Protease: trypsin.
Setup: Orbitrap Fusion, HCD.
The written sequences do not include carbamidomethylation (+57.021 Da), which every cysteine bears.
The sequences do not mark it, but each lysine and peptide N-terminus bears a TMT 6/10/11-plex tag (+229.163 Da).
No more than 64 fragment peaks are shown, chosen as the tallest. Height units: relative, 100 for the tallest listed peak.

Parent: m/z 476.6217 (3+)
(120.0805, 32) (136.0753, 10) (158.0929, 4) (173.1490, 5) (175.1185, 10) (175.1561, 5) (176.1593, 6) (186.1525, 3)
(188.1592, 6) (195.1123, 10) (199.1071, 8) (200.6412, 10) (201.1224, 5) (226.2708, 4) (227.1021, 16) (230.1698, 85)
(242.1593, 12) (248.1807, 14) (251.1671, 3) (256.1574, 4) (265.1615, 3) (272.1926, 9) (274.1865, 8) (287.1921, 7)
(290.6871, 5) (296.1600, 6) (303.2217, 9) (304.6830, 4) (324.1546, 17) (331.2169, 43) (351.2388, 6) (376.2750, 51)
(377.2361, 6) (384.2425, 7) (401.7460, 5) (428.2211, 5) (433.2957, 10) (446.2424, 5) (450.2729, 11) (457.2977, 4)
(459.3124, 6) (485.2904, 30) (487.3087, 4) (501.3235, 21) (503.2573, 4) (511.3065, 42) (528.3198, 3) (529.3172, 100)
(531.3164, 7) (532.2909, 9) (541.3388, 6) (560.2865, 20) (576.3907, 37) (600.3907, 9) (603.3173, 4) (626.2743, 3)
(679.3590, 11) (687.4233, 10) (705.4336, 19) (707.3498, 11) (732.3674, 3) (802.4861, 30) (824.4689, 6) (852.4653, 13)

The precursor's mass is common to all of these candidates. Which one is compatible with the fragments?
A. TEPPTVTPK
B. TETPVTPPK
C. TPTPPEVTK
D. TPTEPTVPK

C fits best.

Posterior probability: 0.99
Interpreted peaks:
int(PP) 195.1123
int(PT) 199.1071
int(VT) 201.1224
int(PE) 227.1021
tag ion 230.1698
int(PTP) 296.1600
a1 303.2217
int(PPE) 324.1546
b1 331.2169
y1 376.2750
y5++ 401.7460
y6++ 450.2729
y2-H2O 459.3124
a3 501.3235
b3-H2O 511.3065
b3 529.3172
y3 576.3907
y4-H2O 687.4233
y4 705.4336
y5 802.4861
a6 824.4689
b6 852.4653